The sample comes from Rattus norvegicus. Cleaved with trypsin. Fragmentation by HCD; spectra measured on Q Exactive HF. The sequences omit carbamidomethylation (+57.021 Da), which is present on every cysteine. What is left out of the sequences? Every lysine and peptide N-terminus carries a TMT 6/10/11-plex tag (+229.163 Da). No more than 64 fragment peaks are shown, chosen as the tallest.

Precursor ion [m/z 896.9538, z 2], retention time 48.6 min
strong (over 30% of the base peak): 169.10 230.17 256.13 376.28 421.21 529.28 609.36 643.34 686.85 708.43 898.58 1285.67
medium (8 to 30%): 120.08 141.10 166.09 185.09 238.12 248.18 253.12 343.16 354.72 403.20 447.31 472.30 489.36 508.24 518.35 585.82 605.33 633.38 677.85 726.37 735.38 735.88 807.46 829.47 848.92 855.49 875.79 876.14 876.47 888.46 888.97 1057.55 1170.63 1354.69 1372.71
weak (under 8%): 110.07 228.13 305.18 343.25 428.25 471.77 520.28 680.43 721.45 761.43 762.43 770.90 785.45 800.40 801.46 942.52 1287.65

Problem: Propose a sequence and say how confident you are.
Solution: IEHVFSDLDSPASF (prob. 0.99)

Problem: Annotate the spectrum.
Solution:
immonium H: 110.07
immonium F: 120.08
PA-28 internal: 141.10
y1: 166.09
PA internal: 169.10
SP internal: 185.09
intact tag: 230.17
SPA-18 internal: 238.12
y2: 253.12
SPA internal: 256.13
SPAS internal: 343.16
b1: 343.25
y4-18: 403.20
y4: 421.21
b2: 472.30
y5: 508.24
b7-18^2: 520.28
b7^2: 529.28
b8^2: 585.82
b3: 609.36
b9^2: 643.34
b10-18^2: 677.85
a4: 680.43
b10^2: 686.85
b4: 708.43
b11-18^2: 726.37
b11^2: 735.38
b11^2 13C: 735.88
b12^2: 770.90
b5: 855.49
b6: 942.52
b7: 1057.55
b8: 1170.63
b9: 1285.67
b10-18: 1354.69
b10: 1372.71

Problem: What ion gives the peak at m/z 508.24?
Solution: The peak at m/z 508.24 is y5: the last 5 residues (SPASF), charge 1+.

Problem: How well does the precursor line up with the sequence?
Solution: By calculation the m/z is 896.9514, which means an error of +2.7 ppm.